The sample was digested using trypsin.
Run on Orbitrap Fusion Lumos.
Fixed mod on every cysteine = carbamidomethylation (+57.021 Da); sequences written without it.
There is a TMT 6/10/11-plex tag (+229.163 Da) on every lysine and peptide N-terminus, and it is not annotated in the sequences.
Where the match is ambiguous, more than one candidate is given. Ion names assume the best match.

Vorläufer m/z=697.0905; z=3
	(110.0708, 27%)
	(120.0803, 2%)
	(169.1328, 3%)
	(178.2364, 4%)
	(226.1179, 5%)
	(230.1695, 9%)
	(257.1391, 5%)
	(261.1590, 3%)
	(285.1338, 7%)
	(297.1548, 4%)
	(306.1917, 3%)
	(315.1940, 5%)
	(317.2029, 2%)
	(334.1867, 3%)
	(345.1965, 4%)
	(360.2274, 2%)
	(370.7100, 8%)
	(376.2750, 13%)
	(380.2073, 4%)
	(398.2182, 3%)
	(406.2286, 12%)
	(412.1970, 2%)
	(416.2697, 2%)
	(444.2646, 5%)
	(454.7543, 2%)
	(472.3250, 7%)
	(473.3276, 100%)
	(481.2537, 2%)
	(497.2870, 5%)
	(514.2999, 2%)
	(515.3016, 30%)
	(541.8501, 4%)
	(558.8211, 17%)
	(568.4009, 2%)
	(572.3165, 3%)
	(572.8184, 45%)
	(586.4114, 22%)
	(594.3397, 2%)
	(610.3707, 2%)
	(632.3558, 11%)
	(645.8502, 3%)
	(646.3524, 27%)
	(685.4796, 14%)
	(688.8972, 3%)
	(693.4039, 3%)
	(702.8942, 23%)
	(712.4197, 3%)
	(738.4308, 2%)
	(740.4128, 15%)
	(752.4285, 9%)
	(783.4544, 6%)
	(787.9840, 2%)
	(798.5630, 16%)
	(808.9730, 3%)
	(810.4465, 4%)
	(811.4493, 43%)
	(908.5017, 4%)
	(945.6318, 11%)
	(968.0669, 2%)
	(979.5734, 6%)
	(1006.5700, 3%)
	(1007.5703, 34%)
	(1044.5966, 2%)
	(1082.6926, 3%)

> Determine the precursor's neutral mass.
Multiplying (m/z − 1.00728) by 3 gives a neutral mass of 2088.250 Da.

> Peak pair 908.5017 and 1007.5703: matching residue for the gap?
The peaks are 99.0686 apart, matching valine (V) with residue mass 99.0684.

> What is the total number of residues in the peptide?
15 residues long.

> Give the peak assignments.
473.3276 y(2) | 572.8184 b(9)^2 | 811.4493 b(6) | 1007.5703 b(8) | 515.3016 b(3) | 110.0708 imm. H | 646.3524 b(10)^2 | 702.8942 b(11)^2 | 586.4114 y(3) | 798.5630 y(5) | 740.4128 b(5) | 685.4796 y(4) | 376.2750 y(1) | 945.6318 y(6) | 230.1695 tag ion | 752.4285 b(12)^2 | 285.1338 int(HF) | 979.5734 a(8) | 783.4544 a(6) | 226.1179 int(PQ) | 257.1391 int(HF-CO) | 444.2646 b(2) | 497.2870 b(3)-H2O | 345.1965 b(1) | 297.1548 int(APQ) | 908.5017 b(7) | 541.8501 y(7)^2 | 693.4039 int(PVHFLV) | 334.1867 int(PVH) | 261.1590 int(FL) | 808.9730 b(13)^2 | 398.2182 int(HFL) | 712.4197 a(5) | 1082.6926 y(7) | 360.2274 int(FLV) | 568.4009 y(3)-H2O | 317.2029 a(1) | 594.3397 b(4)-H2O | 787.9840 y(12)^2 | 481.2537 int(PVHF) | 120.0803 imm. F | 416.2697 a(2)

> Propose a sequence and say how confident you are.
DVAPQAPVHFLVIPK, probability 99%